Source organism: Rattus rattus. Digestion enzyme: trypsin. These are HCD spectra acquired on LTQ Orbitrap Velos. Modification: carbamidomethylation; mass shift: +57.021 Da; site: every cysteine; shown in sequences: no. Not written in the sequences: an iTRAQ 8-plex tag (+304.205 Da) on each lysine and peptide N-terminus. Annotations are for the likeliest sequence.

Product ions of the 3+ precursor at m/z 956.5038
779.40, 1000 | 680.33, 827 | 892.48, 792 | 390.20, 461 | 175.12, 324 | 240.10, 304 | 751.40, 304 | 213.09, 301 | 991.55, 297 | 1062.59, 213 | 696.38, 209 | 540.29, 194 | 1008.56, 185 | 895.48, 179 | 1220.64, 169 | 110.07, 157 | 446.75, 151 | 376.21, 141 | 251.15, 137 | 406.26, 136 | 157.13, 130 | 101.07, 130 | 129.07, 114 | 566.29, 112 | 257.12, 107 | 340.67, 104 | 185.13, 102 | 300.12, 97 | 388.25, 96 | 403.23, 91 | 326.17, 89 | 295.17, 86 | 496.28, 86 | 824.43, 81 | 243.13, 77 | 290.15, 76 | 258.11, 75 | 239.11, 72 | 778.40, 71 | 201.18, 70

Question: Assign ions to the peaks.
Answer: 101.07 (Q immonium), 110.07 (H immonium), 157.13 (int. AL-CO), 175.12 (y(1)+), 185.13 (int. AL), 213.09 (int. PD), 240.10 (int. EQ-H2O), 243.13 (int. LE), 251.15 (int. HL), 257.12 (int. QQ), 258.11 (int. EQ), 290.15 (y(2)+), 300.12 (int. SPD), 326.17 (int. PDI), 403.23 (y(3)+), 406.26 (b(1)+), 540.29 (y(4)+), 566.29 (b(2)+), 680.33 (b(3)+), 696.38 (y(6)+), 751.40 (a(4)+), 779.40 (b(4)+), 824.43 (y(7)+), 892.48 (b(5)+), 895.48 (y(8)+), 991.55 (b(6)+), 1008.56 (y(9)+), 1062.59 (b(7)+), 1220.64 (y(11)+)

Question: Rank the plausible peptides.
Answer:
* TCNVLVALEQQSPDIAQGVHLDR: 99%

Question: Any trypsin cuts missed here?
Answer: The peptide contains none.

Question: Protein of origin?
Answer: S-adenosylmethionine synthase isoform type-2 (Mat2a, P18298, Rattus norvegicus), residues 103 to 125; it is shared, with other genes numbering 2.